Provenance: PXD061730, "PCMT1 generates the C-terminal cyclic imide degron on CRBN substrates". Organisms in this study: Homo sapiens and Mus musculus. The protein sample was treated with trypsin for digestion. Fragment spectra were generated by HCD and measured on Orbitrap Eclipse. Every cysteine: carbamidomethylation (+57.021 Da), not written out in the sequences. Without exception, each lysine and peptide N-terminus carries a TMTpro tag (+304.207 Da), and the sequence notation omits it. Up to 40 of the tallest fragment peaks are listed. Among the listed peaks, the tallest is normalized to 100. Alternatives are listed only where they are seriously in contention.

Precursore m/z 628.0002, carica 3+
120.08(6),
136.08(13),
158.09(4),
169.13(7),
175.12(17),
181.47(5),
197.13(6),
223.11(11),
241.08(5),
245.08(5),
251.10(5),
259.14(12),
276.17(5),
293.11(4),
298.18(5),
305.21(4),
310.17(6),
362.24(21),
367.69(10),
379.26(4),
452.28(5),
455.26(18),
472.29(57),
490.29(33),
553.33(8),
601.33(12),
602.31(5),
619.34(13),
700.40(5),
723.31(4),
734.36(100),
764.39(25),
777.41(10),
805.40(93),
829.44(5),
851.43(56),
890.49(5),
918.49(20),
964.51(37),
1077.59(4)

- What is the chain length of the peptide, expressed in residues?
  The peptide has 14 residues.

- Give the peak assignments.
  136.08 = imm Y | 158.09 = y1-NH3 | 169.13 = PV-CO internal | 175.12 = y1 | 197.13 = PV internal | 223.11 = SY-CO internal | 245.08 = ED internal | 251.10 = SY internal | 259.14 = y2-NH3 | 276.17 = y2 | 293.11 = YE internal | 298.18 = PVT internal | 305.21 = cleaved tag | 362.24 = b1 | 455.26 = y4-NH3 | 472.29 = y4 | 490.29 = b2 | 601.33 = y5 | 602.31 = b3-NH3 | 619.34 = b3 | 734.36 = b4 | 764.39 = y6 | 777.41 = a5 | 805.40 = b5 | 851.43 = y7 | 890.49 = a6 | 918.49 = b6 | 964.51 = y8 | 1077.59 = y9

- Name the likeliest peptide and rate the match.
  {"GQEDAILSYEPVTR": "99%"}

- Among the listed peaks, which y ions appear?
  y1, y2, y4, y5, y6, y7, y8 and y9.

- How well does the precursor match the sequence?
  Referenced to the computed m/z of 628.0008, the error is -0.9 ppm.